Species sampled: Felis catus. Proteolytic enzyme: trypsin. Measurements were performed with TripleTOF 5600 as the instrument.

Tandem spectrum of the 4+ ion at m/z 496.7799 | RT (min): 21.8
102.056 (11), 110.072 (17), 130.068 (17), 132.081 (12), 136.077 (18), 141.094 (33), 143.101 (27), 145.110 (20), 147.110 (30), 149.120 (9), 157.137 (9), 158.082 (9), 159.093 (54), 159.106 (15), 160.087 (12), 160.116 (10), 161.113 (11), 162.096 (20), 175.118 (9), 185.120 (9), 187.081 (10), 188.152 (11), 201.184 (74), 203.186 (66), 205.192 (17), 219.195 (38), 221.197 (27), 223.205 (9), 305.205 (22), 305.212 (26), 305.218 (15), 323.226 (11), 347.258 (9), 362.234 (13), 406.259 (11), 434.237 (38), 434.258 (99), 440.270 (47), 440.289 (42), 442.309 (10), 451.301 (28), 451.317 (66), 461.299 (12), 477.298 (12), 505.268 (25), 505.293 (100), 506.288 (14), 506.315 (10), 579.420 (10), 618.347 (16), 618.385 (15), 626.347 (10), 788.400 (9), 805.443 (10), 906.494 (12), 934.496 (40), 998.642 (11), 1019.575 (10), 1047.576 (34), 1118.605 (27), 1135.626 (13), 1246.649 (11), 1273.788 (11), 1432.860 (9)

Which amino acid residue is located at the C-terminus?
Residue: lysine (K).

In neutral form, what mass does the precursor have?
Neutral mass: 1983.090 Da; formula: (m/z − 1.00728) × 4.

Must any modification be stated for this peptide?
Yes: an iTRAQ 8-plex tag on the N-terminus and an iTRAQ 8-plex tag on K11.

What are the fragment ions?
y1 (451.317); imm W (159.093); b6 (1047.576); b7 (1118.605); whole tag (305.212); b1 (406.259); b4 (805.443); a6 (1019.575)

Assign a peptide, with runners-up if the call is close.
[+304.2054]-TRNEELAQTWK[+304.2054] (very strong)

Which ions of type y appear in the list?
y1.